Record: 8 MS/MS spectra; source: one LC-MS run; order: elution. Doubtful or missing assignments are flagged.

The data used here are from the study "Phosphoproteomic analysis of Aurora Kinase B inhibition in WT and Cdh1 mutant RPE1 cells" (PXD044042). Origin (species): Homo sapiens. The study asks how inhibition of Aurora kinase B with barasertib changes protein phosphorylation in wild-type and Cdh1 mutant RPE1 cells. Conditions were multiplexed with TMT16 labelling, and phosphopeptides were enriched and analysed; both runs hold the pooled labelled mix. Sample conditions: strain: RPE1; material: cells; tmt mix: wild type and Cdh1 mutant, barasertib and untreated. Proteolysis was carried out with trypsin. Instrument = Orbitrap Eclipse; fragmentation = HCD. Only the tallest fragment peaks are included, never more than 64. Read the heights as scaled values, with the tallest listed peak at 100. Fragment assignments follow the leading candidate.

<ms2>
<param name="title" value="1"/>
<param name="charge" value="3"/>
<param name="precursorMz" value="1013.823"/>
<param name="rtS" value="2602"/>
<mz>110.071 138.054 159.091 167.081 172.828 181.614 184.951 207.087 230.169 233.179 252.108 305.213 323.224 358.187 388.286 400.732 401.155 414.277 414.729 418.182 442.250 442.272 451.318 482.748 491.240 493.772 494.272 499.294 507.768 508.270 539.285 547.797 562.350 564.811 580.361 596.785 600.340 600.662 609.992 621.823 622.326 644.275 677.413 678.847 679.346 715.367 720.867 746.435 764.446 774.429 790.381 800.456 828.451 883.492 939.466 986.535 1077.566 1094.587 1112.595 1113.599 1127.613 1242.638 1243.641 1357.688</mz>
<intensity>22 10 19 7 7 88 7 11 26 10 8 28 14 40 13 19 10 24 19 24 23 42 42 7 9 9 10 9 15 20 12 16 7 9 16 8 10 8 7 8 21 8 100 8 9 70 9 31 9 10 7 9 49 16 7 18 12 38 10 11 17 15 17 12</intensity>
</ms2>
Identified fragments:
* 451.318 = y1 +K[+304.2071]
* 580.361 = y2 +E
* 677.413 = y3 +P
* 491.240 = y5++ +HS[+79.9663]
* 596.785 = y7++ +PN
* 442.272 = b1 +[+304.2071]-H
* 499.294 = b2 +G
* 600.340 = b3 +T
* 715.367 = b4 +D
* 358.187 = b4++
* 828.451 = b5 +L
* 414.729 = b5++
* 507.768 = b6++ +W
* 1127.613 = b7 +I
* 1242.638 = b8 +D
* 621.823 = b8++
* 678.847 = b9++ +N
* 562.350 = y2-H2O
* 746.435 = y4-H3PO4
* 883.492 = y5-H3PO4
* 442.250 = y5-H3PO4++
* 1094.587 = y7-H3PO4
* 547.797 = y7-H3PO4++
* 414.277 = a1
* 800.456 = a5
* 252.108 = internal NH
* 110.071 = immonium H
* 159.091 = immonium W
* 305.213 = cleaved tag
* 679.346 = b9++ isotope
* 1243.641 = b8 isotope
Plausible peptides:
#1 [+304.2071]-HGTDLWIDNM[+15.9949]SSAVPNHS[+79.9663]PEK[+304.2071]: very high, 99%
Matched intensity: 62% | Measured neutral mass: 3038.447 Da | Order not fixed by the main ion series: M10-V14, P15-N16, H17-S18

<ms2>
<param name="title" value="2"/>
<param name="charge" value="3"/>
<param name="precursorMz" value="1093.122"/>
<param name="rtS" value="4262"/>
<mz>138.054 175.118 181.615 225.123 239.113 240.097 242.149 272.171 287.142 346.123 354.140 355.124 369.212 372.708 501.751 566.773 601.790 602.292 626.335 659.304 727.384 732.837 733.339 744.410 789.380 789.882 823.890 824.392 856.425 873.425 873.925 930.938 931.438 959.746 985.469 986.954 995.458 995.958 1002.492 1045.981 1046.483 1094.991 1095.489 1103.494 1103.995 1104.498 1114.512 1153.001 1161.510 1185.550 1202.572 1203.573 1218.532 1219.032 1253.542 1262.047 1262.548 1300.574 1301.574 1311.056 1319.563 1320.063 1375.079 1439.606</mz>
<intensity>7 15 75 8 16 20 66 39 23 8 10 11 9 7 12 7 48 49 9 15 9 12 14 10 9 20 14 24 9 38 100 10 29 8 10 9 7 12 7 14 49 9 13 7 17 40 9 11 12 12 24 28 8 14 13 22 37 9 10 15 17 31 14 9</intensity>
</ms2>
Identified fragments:
* 175.118 = y1 +R
* 272.171 = y2 +P
* 744.410 = y6
* 372.708 = y6++
* 1002.492 = y8 +EE
* 501.751 = y8++
* 1202.572 = y10 +AE
* 601.790 = y10++
* 659.304 = y11++ +D
* 732.837 = y12++ +F
* 789.380 = y13++ +L
* 287.142 = b2 +[+42.0106]-ML
* 626.335 = y5-NH3
* 727.384 = y6-NH3
* 856.425 = y7-NH3
* 985.469 = y8-NH3
* 1114.512 = y9-NH3
* 1185.550 = y10-NH3
* 1300.574 = y11-NH3
* 823.890 = y14-H3PO4++
* 873.425 = y15-H3PO4++
* 930.938 = y16-H3PO4++
* 995.458 = y17-H3PO4++
* 1045.981 = y18-H3PO4++
* 1103.494 = y19-H3PO4++
* 346.123 = internal DTE
* 602.292 = y10++ isotope
* 733.339 = y12++ isotope
* 824.392 = y14-H3PO4++ isotope
* 995.958 = y17-H3PO4++ isotope
* 1103.995 = y19-H3PO4++ isotope
* 1104.498 = y19-H3PO4++ 2nd isotope
* 1203.573 = y10 isotope
* 1301.574 = y11-NH3 isotope
Plausible peptides:
#1 [+42.0106]-MLQQDSNDDTEDVS[+79.9663]LFDAEEETTNRPR: very high, 99%
Matched intensity: 46% | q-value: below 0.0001 | Measured neutral mass: 3276.344 Da | Order not fixed by the main ion series: M1-L2, Q3-S14, A18-E19, T22-R25

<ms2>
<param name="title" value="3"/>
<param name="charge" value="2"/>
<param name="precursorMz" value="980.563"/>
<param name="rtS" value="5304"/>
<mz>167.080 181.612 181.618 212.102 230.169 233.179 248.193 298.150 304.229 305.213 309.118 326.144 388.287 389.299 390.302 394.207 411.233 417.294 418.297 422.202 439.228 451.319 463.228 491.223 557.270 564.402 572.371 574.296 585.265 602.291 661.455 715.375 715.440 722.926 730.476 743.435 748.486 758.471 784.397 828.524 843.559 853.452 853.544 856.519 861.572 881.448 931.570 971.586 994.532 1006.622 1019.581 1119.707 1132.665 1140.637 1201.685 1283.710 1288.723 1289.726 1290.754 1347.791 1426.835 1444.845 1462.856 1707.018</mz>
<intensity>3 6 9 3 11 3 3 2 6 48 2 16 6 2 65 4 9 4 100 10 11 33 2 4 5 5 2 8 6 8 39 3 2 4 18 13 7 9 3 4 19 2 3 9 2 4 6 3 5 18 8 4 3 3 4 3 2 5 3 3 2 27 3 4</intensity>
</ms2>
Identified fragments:
* 451.319 = y1 +K[+304.2071]
* 564.402 = y2 +L
* 661.455 = y3 +P
* 418.297 = b1 +[+304.2071]-I
* 572.371 = b3 +PG
* 743.435 = b5 +GN
* 856.519 = b6 +I
* 1019.581 = b7 +Y
* 1132.665 = b8 +I
* 730.476 = y4-H3PO4
* 843.559 = y5-H3PO4
* 1006.622 = y6-H3PO4
* 1119.707 = y7-H3PO4
* 1347.791 = y10-H3PO4
* 1444.845 = y11-H3PO4
* 722.926 = y11-H3PO4++
* 1201.685 = b9-H3PO4
* 390.302 = a1
* 715.440 = a5
* 828.524 = a6
* 931.570 = prec-H3PO4++
* 212.102 = internal PGG
* 326.144 = internal PGGN
* 439.228 = internal PGGNI
* 491.223 = internal IS[+79.9663]PL
* 602.291 = internal PGGNIY
* 305.213 = cleaved tag
Plausible peptides:
#1 [+304.2071]-IPGGNIYIS[+79.9663]PLK[+304.2071]: very high, 99%
Matched intensity: 74% | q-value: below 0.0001 | Measured neutral mass: 1959.111 Da | Order not fixed by the main ion series: P2-G3, G4-N5

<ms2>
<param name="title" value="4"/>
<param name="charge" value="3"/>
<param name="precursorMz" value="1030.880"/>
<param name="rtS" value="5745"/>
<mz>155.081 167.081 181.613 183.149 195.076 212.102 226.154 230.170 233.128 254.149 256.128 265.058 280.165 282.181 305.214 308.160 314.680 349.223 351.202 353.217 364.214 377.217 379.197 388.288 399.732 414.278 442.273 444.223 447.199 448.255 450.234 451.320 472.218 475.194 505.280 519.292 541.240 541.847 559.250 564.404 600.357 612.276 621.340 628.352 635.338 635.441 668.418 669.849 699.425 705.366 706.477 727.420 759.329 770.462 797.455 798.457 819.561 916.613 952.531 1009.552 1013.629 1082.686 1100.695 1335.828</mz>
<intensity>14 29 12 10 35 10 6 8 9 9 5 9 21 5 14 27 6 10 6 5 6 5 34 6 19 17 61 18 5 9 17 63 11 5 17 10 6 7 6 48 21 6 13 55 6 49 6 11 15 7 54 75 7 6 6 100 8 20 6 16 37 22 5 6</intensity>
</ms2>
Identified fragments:
* 451.320 = y1 +K[+304.2071]
* 564.404 = y2 +L
* 635.441 = y3 +A
* 706.477 = y4 +A
* 819.561 = y5 +I
* 916.613 = y6 +P
* 442.273 = b1 +[+304.2071]-H
* 628.352 = b2 +W
* 314.680 = b2++
* 727.420 = b3 +V
* 364.214 = b3++
* 798.457 = b4 +A
* 399.732 = b4++
* 448.255 = b5++ +P
* 952.531 = b6 +G
* 1009.552 = b7 +G
* 505.280 = b7++
* 635.338 = b9++ +PY
* 1082.686 = y8-H3PO4
* 541.847 = y8-H3PO4++
* 1335.828 = y11-H3PO4
* 668.418 = y11-H3PO4++
* 669.849 = b10-H2O++
* 705.366 = b11-H2O++
* 414.278 = a1
* 600.357 = a2
* 699.425 = a3
* 770.462 = a4
* 155.081 = internal PG
* 212.102 = internal PGG
* 254.149 = internal PGV
* 256.128 = internal TPG
* 265.058 = internal PS[+79.9663]
* 282.181 = internal PIA
* 351.202 = internal PGVP
* 353.217 = internal PIAA
* 472.218 = internal PGGPY
* 475.194 = internal PS[+79.9663]PI
* 559.250 = internal PGGPYS
* 305.214 = cleaved tag
Plausible peptides:
#1 [+304.2071]-HWVAPGGPYSAETPGVPS[+79.9663]PIAALK[+304.2071]: moderate, 70%
#2 [+304.2071]-HWVAPGGPYS[+79.9663]AETPGVPSPIAALK[+304.2071]: very low, 30%
The doubt is over which residue is modified.
Measured neutral mass: 3089.618 Da

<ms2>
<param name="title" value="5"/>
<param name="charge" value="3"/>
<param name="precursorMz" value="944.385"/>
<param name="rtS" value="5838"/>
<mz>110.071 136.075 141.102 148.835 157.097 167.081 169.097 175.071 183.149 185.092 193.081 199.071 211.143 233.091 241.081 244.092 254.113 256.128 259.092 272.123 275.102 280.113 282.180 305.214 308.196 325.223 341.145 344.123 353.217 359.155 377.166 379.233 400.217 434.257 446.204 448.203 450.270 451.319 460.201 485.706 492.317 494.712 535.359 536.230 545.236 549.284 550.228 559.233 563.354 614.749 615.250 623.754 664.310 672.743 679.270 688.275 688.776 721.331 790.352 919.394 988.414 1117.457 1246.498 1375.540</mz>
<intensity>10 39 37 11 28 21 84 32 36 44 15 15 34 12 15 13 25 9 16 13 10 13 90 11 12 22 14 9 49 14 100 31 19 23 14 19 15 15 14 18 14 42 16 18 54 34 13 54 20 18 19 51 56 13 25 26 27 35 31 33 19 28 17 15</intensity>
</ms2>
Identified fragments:
* 193.081 = y2 +SS
* 280.113 = y3 +S
* 377.166 = y4 +P
* 448.203 = y5 +A
* 434.257 = b1 +[+304.2071]-E
* 549.284 = b2 +D
* 664.310 = b3 +D
* 721.331 = b4 +G
* 175.071 = y2-H2O
* 359.155 = y4-H2O
* 790.352 = b5-H3PO4
* 919.394 = b6-H3PO4
* 254.113 = internal PSS-H2O
* 256.128 = internal SAP
* 272.123 = internal PSS
* 282.180 = internal APL
* 308.196 = internal PLP
* 353.217 = internal PALA
* 379.233 = internal APLP
* 450.270 = internal PALAP
* 492.317 = internal PLPAL
* 563.354 = internal PLPALA
* 136.075 = immonium Y
* 305.214 = cleaved tag
Plausible peptides:
#1 [+304.2071]-EDDGS[+79.9663]ES[+79.9663]EEEYSAPLPALAPSSS: high, 85%
Matched intensity: 43% | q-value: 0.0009 | Measured neutral mass: 2830.133 Da | Order not fixed by the main ion series: S5-L18

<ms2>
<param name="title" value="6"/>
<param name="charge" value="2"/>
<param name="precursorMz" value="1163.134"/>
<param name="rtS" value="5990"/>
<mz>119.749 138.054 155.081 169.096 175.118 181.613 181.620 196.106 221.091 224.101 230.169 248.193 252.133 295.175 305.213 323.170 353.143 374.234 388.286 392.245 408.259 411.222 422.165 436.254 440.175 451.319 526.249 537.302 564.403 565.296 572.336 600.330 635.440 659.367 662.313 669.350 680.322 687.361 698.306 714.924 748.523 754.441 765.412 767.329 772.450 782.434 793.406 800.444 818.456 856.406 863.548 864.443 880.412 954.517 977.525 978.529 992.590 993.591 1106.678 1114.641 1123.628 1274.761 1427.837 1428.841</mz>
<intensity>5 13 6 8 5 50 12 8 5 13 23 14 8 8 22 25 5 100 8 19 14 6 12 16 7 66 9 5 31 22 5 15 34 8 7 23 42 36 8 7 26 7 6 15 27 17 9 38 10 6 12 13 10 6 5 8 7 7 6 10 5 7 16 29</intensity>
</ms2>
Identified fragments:
* 451.319 = y1 +K[+304.2071]
* 564.403 = y2 +I
* 635.440 = y3 +A
* 748.523 = y4 +I
* 863.548 = y5 +D
* 992.590 = y6 +E
* 1427.837 = y11
* 698.306 = b3 +[+304.2071]-S[+79.9663]PE
* 600.330 = b3-H3PO4
* 687.361 = b4-H3PO4
* 767.329 = b4-H2O
* 800.444 = b5-H3PO4
* 880.412 = b5-H2O
* 954.517 = b7-H3PO4
* 252.133 = internal PGP
* 323.170 = internal PGPA
* 411.222 = internal PALE
* 436.254 = internal PGPAL
* 526.249 = internal PALED
* 565.296 = internal PGPALE
* 305.213 = cleaved tag
* 993.591 = y6 isotope
Plausible peptides:
#1 [+304.2071]-S[+79.9663]PESLPGPALEDIAIK[+304.2071]: very high, 99%
Matched intensity: 42% | Measured neutral mass: 2324.253 Da | Order not fixed by the main ion series: S1-E3, S4-L5, P6-L10

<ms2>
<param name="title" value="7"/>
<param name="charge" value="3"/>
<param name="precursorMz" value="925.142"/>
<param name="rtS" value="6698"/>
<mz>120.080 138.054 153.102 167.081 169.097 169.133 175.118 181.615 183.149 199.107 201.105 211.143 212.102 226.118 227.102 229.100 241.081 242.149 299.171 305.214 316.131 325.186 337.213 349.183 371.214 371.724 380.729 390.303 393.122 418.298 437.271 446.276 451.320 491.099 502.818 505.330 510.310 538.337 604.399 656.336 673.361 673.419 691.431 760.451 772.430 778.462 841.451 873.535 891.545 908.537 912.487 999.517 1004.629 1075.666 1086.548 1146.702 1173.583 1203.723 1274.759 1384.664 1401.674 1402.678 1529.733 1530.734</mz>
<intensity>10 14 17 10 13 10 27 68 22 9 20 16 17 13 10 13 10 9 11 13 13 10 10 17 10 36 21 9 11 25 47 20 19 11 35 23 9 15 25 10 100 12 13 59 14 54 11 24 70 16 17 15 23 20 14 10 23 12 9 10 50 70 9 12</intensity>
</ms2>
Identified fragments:
* 175.118 = y1 +R
* 349.183 = y3 +SS
* 673.361 = y6 +PNL
* 772.430 = y7 +V
* 418.298 = b1 +[+304.2071]-L
* 505.330 = b2 +S
* 604.399 = b3 +V
* 691.431 = b4 +S
* 778.462 = b5 +S
* 891.545 = b6 +L
* 1004.629 = b7 +L
* 1075.666 = b8 +A
* 1146.702 = b9 +A
* 1203.723 = b10 +G
* 1274.759 = b11 +A
* 656.336 = y6-NH3
* 841.451 = y8-H3PO4
* 912.487 = y9-H3PO4
* 999.517 = y10-H3PO4
* 1086.548 = y11-H3PO4
* 1173.583 = y12-H3PO4
* 1401.674 = y14-H3PO4
* 1529.733 = y16-H3PO4
* 673.419 = b4-H2O
* 760.451 = b5-H2O
* 873.535 = b6-H2O
* 390.303 = a1
* 169.097 = internal AP
* 201.105 = internal PM-CO
* 212.102 = internal PN
* 226.118 = internal GAP
* 229.100 = internal PM
* 316.131 = internal PMS
* 325.186 = internal PNL
* 305.214 = cleaved tag
* 1402.678 = y14-H3PO4 isotope
* 1530.734 = y16-H3PO4 isotope
Plausible peptides:
#1 [+304.2071]-LSVSSLLAAGAPMSSSAS[+79.9663]VPNLSSR: very high, 98%
Matched intensity: 65% | Measured neutral mass: 2772.404 Da | Order not fixed by the main ion series: P12-S18, P20-L22

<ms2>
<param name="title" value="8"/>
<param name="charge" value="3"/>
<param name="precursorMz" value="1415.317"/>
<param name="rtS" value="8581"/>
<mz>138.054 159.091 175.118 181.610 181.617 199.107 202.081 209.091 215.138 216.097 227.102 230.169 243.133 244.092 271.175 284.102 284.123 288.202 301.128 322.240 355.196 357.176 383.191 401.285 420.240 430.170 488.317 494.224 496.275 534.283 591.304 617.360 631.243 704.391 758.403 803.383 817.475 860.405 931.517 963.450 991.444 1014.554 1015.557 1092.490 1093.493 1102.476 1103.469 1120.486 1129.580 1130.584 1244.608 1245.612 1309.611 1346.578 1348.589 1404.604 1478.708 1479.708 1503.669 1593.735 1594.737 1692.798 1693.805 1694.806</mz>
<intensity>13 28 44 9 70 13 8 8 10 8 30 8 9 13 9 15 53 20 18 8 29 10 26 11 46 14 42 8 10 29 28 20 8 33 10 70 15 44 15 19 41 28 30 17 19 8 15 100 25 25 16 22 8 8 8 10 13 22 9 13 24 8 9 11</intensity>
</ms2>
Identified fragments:
* 175.118 = y1 +R
* 288.202 = y2 +L
* 401.285 = y3 +L
* 488.317 = y4 +S
* 617.360 = y5 +E
* 704.391 = y6 +S
* 817.475 = y7 +L
* 931.517 = y8 +N
* 420.240 = b1 +[+304.2071]-D
* 534.283 = b2 +N
* 591.304 = b3 +G
* 803.383 = b5 +PD
* 860.405 = b6 +G
* 991.444 = b7 +M
* 1120.486 = b8 +E
* 1346.578 = b10 +PE
* 271.175 = y2-NH3
* 1014.554 = y9-CH4SO
* 1129.580 = y10-CH4SO
* 1244.608 = y11-CH4SO
* 1478.708 = y13-CH4SO
* 1593.735 = y14-CH4SO
* 1692.798 = y15-CH4SO
* 1102.476 = b8-H2O
* 1103.469 = b8-NH3
* 963.450 = a7
* 1092.490 = a8
* 199.107 = internal EP-CO
* 202.081 = internal SN
* 209.091 = internal EP-H2O
* 215.138 = internal IE-CO
* 216.097 = internal NE-CO
* 227.102 = internal EP
* 243.133 = internal IE
* 244.092 = internal NE
* 284.123 = internal PEG
* 301.128 = internal NW
* 357.176 = internal NEI
* 383.191 = internal PEGV
* 430.170 = internal WNE
* 496.275 = internal PEGVI
* 159.091 = immonium W
* 1015.557 = y9-CH4SO isotope
* 1093.493 = a8 isotope
* 1130.584 = y10-CH4SO isotope
* 1245.612 = y11-CH4SO isotope
* 1479.708 = y13-CH4SO isotope
* 1594.737 = y14-CH4SO isotope
* 1693.805 = y15-CH4SO isotope
* 1694.806 = y15-CH4SO 2nd isotope
Plausible peptides:
#1 [+304.2071]-DNGPDGMEPEGVIESNWNEIVDSFDDM[+15.9949]NLSESLLR: high, 90%
Matched intensity: 84% | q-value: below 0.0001 | Measured neutral mass: 4242.929 Da | Order not fixed by the main ion series: P4-D5, P9-E10, G11-M27